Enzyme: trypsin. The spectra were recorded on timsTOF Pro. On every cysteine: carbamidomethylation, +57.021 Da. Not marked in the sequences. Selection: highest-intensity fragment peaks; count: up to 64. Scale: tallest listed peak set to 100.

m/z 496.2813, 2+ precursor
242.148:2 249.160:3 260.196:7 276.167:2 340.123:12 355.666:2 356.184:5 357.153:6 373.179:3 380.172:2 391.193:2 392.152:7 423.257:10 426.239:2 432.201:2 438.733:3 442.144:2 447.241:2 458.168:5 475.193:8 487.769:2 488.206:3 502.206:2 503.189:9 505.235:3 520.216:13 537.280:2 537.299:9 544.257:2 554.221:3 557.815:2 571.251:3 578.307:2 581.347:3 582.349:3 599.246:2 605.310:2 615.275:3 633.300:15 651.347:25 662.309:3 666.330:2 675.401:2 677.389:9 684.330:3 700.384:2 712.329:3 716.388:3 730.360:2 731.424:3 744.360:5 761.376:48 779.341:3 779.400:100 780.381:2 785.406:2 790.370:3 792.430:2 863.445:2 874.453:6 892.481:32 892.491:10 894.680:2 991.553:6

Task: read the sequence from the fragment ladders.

For the precursor at m/z 496.2813 in charge state 2+, the neutral mass is 990.548 Da.

We read the y series from the C-terminus, starting from water plus a proton (19.018):
y2 260.196: +241.178 = a mass that would fit K + L/I
y3 423.257: +163.061 = Y
y4 537.299: +114.042 = N
y5 651.347: +114.048 = N
y6 779.400: +128.053 = Q
y7 892.491: +113.091 = L/I
What remains between the final y ion and the whole peptide (MH+)? 99.06 = V

Partial sequence: VLQNNY[241.178]. L is written for L/I.

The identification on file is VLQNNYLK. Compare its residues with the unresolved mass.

- LK: calculated 241.179, observed 241.178
The peptide's calculated mass is 990.550 Da.

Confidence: 99%
Ions assigned: y2 (260.196), internal-QNN (357.153), internal-NYL (391.193), internal-NNY (392.152), y3 (423.257), precursor-NH3^2 (487.769), internal-NNYL (505.235), internal-QNNY (520.216), y4 (537.299), y5 (651.347), y6 (779.400), y7 (892.491), precursor (991.553)